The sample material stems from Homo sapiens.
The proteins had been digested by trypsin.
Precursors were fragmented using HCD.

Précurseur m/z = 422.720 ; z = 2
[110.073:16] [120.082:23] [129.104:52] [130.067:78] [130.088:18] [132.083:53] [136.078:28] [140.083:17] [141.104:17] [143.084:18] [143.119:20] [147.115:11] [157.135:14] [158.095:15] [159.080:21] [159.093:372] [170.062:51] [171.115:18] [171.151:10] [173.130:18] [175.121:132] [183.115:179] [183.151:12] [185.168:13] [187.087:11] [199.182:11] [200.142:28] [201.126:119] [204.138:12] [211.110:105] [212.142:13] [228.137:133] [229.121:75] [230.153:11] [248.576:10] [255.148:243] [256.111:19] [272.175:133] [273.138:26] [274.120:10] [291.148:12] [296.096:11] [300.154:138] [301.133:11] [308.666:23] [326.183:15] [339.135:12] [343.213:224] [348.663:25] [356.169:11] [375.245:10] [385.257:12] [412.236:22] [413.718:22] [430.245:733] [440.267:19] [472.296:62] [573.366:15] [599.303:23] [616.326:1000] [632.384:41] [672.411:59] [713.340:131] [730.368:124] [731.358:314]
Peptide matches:
* LN(deam)WSAPR, 0.85
* LNWSAPR at M+1, 0.05
Molecular formula: C38H57N11O11 | Theoretical neutral mass: 843.4239 Da | Explained intensity: 74% | Source protein: Translation initiation factor eIF2 assembly protein (CDC123, O75794) | Protein positions: 105-111 | Species: Homo sapiens | Measured neutral mass: 843.425 Da | Residues the ladder does not order: none
Peak assignments, assuming the first:
616.33  y5
430.25  y4
159.09  immonium W
731.36  y6
255.15  y2-NH3
343.21  y3
300.15  y5-NH3^2+
272.18  y2
175.12  y1
713.34  y6-H2O
201.13  a2
211.11  b2-H2O
229.12  b2
308.67  y5^2+
599.30  y5-NH3
413.72  p-H2O^2+
412.24  y4-H2O
256.11  internal WS-H2O
158.10  y1-NH3
326.18  y3-NH3
274.12  internal WS